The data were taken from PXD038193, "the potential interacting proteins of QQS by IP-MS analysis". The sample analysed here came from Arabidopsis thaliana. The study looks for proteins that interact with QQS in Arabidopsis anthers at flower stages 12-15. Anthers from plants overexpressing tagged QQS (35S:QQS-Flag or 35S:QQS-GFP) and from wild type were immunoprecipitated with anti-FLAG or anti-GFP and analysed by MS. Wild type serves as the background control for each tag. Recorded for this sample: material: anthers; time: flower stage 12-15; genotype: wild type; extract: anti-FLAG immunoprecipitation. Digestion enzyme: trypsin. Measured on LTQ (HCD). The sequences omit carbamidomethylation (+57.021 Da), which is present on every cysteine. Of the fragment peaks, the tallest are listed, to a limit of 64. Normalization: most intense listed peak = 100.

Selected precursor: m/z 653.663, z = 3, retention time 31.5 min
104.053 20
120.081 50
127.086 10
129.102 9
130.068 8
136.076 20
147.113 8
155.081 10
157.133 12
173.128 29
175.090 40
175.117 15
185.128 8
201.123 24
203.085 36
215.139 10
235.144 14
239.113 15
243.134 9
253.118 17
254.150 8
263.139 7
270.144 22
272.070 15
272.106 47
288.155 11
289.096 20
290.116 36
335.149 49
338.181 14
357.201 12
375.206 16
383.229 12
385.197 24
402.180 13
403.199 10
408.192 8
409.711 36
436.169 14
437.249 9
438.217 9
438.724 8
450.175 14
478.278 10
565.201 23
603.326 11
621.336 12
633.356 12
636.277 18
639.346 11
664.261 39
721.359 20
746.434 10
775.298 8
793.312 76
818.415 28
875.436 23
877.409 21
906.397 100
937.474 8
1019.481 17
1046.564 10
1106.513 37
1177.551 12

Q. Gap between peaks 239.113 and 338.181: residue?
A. The spacing comes out at 99.068. That corresponds to valine (V), residue mass 99.068.

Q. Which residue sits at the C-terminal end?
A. Arginine [R].

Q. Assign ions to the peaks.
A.
  175.117 y1+
  478.278 y4+
  721.359 y7+
  818.415 y8+
  409.711 y8++
  875.436 y9+
  438.217 y9++
  239.113 b2+
  338.181 b3+
  437.249 b4+
  639.346 b6+
  937.474 b10+
  621.336 b6-H2O+
  120.081 immonium F

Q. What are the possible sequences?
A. THVVTTPGSGFGPGGEGFVR
Confidence: 99%